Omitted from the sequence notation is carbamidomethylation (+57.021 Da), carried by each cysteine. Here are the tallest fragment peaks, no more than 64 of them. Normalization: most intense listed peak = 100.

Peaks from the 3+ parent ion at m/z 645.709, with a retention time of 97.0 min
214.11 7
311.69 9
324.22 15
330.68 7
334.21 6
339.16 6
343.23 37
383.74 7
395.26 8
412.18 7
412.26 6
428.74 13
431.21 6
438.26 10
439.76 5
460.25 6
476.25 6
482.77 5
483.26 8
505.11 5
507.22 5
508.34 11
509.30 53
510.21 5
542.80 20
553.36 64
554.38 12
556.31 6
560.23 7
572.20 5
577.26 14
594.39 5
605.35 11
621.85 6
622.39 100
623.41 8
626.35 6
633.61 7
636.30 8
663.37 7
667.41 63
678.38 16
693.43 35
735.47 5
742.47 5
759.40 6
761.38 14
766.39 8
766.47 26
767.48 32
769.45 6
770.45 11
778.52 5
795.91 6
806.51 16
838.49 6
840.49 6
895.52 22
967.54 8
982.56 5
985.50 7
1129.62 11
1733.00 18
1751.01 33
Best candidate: ALPLINALFSEVNPIPVK [firm]
PTMs: none
Share of listed intensity explained: 63%
Bonds covered: 12 of 17
Precursor neutral mass: 1934.105 Da
Ion assignments: {"y6++": 334.21, "y3+": 343.23, "y7++": 383.74, "b4+": 395.26, "int(PLIN)": 438.26, "y8-NH3++": 439.76, "y9-H2O++": 482.77, "y9-NH3++": 483.26, "b5+": 508.34, "int(PLINA)": 509.30, "y5+": 553.36, "y10-H2O++": 556.31, "a6+": 594.39, "b6-NH3+": 605.35, "y11++": 621.85, "b6+": 622.39, "y6+": 667.41, "b7+": 693.43, "y7+": 766.47, "b8+": 806.51, "y8+": 895.52, "y9+": 982.56, "y10+": 1129.62, "y16-H2O+": 1733.00, "y16+": 1751.01}

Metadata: Enzyme used for proteolysis: trypsin.